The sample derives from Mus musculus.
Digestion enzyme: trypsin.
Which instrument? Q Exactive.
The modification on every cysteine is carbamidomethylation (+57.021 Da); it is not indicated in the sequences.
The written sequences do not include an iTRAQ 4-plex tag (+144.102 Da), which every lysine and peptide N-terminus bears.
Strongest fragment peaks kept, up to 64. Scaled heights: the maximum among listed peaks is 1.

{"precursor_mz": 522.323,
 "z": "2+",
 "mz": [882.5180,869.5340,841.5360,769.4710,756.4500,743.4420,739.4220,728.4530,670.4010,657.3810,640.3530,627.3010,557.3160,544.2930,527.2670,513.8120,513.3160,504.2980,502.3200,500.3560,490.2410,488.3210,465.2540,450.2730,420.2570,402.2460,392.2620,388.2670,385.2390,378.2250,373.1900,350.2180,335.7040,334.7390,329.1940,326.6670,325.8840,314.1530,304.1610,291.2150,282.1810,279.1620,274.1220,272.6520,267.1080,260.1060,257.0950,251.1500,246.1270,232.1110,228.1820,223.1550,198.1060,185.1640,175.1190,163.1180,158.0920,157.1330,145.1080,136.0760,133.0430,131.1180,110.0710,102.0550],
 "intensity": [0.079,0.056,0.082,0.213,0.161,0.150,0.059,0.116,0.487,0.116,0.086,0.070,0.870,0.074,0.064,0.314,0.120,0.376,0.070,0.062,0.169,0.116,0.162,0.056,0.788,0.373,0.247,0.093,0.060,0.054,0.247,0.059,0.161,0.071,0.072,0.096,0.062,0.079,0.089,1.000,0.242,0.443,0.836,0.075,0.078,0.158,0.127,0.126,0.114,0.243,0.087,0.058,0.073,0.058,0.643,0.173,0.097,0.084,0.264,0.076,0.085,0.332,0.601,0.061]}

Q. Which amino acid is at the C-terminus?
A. Arginine, R.

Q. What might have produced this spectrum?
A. RNELVIR, probability 0.95

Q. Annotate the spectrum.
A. 102.0550 [Imm-E]; 145.1080 [tag ion]; 158.0920 [y1-NH3]; 175.1190 [y1]; 329.1940 [b4++]; 500.3560 [y4]; 513.3160 [prec-H2O++]; 513.8120 [prec-NH3++]; 527.2670 [b3-NH3]; 544.2930 [b3]; 640.3530 [b4-NH3]; 657.3810 [b4]; 728.4530 [a5]; 739.4220 [b5-NH3]; 743.4420 [y6]; 756.4500 [b5]; 841.5360 [a6]; 869.5340 [b6]

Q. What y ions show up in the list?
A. y1, y4 and y6.

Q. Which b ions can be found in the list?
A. b3, b4, b5 and b6.

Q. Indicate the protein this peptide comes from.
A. Glucose-6-phosphate 1-dehydrogenase 2 (G6pd2, P97324), residues 387 to 393; the same sequence is also encoded elsewhere (other genes: 1).